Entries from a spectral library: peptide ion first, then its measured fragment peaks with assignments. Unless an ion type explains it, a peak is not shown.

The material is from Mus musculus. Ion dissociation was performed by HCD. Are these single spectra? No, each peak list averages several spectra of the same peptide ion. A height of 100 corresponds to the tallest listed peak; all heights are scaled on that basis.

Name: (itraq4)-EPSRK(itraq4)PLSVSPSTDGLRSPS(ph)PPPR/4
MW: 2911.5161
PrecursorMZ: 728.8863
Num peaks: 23
112.087 2 immonium R-NH3
145.108 14 whole tag
175.119 8 y1
246.157 15 a1
272.172 5 y2
274.153 20 b1
369.225 6 y3
466.277 100 y4
523.299 29 y10-H3PO4 2+
548.840 7 b7 2+
572.282 8 y10 2+
583.356 7 b8-H2O 2+
592.354 2 b8 2+
632.348 8 y6-H3PO4
641.895 5 b9 2+
676.402 8 b10-H2O 2+
685.404 5 b10 2+
699.394 6 b17 3+
704.392 81 p-H3PO4 4+
704.642 73 p-H3PO4 4+ isotope
723.379 9 y14-H3PO4 2+
876.487 5 b14-H2O 2+
885.485 20 b14 2+
Certainty: probable
Competing matches: (itraq4)-EPSRK(itraq4)PLSVSPSTDGLRS(ph)PSPPPR [unlikely]

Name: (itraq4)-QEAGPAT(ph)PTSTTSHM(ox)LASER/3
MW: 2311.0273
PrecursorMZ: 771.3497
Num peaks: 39
110.071 5 immonium H
175.119 9 y1
273.168 11 b1
391.198 11 y3
398.209 7 y7-CH4SO 2+
402.211 12 b2
430.206 6 y7 2+
462.229 9 y4
473.247 19 b3
473.724 8 y8 2+
530.270 27 b4
574.769 5 y10 2+
575.327 8 y5
618.286 9 y11 2+
658.359 7 y6-CH4SO
670.368 4 a6
685.339 17 y13-CH4SO 2+
698.356 18 b6
708.340 5 y13-H2O 2+
717.348 78 y13 2+
717.838 34 y13 2+ isotope
738.689 100 p-H3PO4 3+
750.016 21 p-CH4SO 3+
758.858 12 y14-H3PO4 2+
765.339 6 p-H2O 3+
781.395 61 b7-H3PO4
795.414 6 y7-CH4SO
859.411 9 y7
882.440 10 y8-CH4SO
906.928 5 y18-H3PO4 2+
946.438 14 y8
983.502 7 y9-CH4SO
1047.486 11 y9
1148.540 5 y10
1171.578 9 y11-CH4SO
1235.576 9 y11
1336.617 6 y12
1369.653 6 y13-CH4SO
1433.664 5 y13
Certainty: confident

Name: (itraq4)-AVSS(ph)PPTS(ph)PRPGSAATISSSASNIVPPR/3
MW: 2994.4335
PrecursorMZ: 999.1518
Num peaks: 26
145.108 14 whole tag
175.119 11 y1
188.152 14 a1
216.147 36 b1
287.220 10 a2
315.216 47 b2
352.198 8 y3-NH3
369.225 41 y3
384.239 8 b3-H2O
402.248 9 b3
468.297 5 y4
471.270 86 b4-H3PO4
642.776 8 b10 2+
643.287 6 b10 2+ isotope
782.459 6 y7
933.421 11 b8-H3PO4
940.521 6 y9
966.493 15 p-H3PO4 3+
983.030 100 y20 2+
1027.556 7 y10
1114.589 13 y11
1165.119 32 y24-H3PO4 2+
1205.607 6 y24-NH3 2+
1214.111 29 y24 2+
1283.637 15 b11-H3PO4
1711.898 12 y18
Certainty: confident